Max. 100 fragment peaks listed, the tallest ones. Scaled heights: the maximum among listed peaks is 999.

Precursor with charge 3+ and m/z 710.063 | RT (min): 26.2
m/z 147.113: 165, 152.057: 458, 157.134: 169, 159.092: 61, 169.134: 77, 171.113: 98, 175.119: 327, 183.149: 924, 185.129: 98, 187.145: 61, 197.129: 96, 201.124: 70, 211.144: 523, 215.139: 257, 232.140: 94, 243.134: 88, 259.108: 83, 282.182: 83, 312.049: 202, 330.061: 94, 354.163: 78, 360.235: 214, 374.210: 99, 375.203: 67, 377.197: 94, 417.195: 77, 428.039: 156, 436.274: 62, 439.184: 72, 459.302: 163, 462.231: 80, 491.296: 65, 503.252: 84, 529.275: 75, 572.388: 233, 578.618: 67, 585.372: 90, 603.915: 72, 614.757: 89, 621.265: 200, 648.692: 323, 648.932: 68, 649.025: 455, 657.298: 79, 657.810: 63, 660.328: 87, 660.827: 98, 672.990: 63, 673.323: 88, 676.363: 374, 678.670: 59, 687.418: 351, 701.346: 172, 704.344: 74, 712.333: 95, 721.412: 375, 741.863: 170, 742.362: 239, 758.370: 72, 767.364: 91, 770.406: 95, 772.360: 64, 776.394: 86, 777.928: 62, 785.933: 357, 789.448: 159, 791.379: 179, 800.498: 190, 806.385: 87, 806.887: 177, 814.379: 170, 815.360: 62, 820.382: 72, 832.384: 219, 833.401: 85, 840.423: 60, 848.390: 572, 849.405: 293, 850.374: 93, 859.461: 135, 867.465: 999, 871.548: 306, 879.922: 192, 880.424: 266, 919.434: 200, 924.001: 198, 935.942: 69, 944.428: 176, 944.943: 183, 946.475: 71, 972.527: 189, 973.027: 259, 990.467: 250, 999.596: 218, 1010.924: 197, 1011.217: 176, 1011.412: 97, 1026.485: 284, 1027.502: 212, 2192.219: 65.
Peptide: IAPIYEGTNGIQAIDLVGRK - 0.99
Modifications: none; Theoretical neutral mass: 2127.1688 Da; Explained intensity: 33%; Bonds covered: 13 of 19; Protein match: 3-methylmercaptopropionyl-CoA dehydrogenase (CCNA_03504, A0A0H3CCF5); Position in protein: 446-465; Neutral mass: 2127.167 Da; Residues whose order the peaks leave open: I1-A2, G7-I11, G18-R19
Fragment ions:
147.11: y1
157.13: a2
185.13: b2
282.18: b3
360.24: y3
374.21: internal-PIY
436.27: y8++
459.30: y4
491.30: y9-H2O++
503.25: internal-PIYE
572.39: y5
648.69: y18+++
649.03: y18+++ iso1
687.42: y6
721.41: y14++
785.93: y15++
800.50: y7
867.47: y16++
871.55: y8
924.00: y17++
972.53: y18++
973.03: y18++ iso1
999.60: y9

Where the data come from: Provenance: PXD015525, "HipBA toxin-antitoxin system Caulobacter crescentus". Sample source (organism): Caulobacter vibrioides NA1000. Recorded for this sample: strain: NA1000; material: cells; genotype: wild type; time: exponential phase; medium: PYE; extract: SCX fraction, IMAC phosphopeptide enrichment. Proteins were proteolysed with trypsin. Fragment spectra were generated by HCD and measured on Q Exactive.